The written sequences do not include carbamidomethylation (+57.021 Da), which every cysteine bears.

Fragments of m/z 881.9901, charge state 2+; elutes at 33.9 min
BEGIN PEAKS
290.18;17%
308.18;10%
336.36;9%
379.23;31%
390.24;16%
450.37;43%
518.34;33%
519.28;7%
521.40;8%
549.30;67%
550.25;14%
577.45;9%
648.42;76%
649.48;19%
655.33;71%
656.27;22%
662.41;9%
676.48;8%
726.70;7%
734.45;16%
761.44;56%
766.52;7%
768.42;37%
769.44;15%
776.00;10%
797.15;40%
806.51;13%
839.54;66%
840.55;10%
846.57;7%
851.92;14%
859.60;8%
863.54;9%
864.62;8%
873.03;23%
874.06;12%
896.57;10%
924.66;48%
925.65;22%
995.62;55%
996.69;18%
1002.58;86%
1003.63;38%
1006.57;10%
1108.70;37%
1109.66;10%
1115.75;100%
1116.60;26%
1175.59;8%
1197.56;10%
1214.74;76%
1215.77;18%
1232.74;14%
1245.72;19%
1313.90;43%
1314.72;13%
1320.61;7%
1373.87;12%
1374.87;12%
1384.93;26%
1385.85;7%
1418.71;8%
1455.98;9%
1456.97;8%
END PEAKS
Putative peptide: AVHAAVVLYAIHQQSR 0.99
Formula: C79H127N25O21
Error: +1.0 ppm
Matched intensity: 88%
Bonds covered: 13 of 15
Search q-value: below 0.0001
Residues the ladder does not order: Q14-R16
Annotation: {"y9": 1115.75, "y8": 1002.58, "b7": 648.42, "y10": 1214.74, "y5": 655.33, "b6": 549.30, "y7": 839.54, "b8": 761.44, "b10": 995.62, "b9": 924.66, "y11": 1313.90, "b5": 450.37, "y14²⁺": 797.15, "y8 iso1": 1003.63, "y6": 768.42, "b11": 1108.70, "y4": 518.34, "b4": 379.23, "y12": 1384.93, "y9 iso1": 1116.60, "p-H2O²⁺": 873.03, "b9 iso1": 925.65, "y5 iso1": 656.27, "b12": 1245.72, "b7 iso1": 649.48, "y10 iso1": 1215.77, "b10 iso1": 996.69, "b3-H2O": 290.18, "y3": 390.24, "y6 iso1": 769.44, "b6 iso1": 550.25, "y11 iso1": 1314.72, "b13 iso1": 1374.87, "b13": 1373.87, "a9": 896.57, "y7 iso1": 840.55, "b11 iso1": 1109.66, "b3": 308.18, "y13": 1455.98, "y13 iso1": 1456.97, "a6": 521.40, "y4 iso1": 519.28, "y12 iso1": 1385.85, "y15²⁺": 846.57}

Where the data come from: Organism of origin: Cutibacterium granulosum DSM 20700. Proteolysis was carried out with trypsin. MS2 spectra: CID, acquired on Orbitrap Fusion Lumos. Fragments were measured at unit resolution, so match them within 0.5 m/z.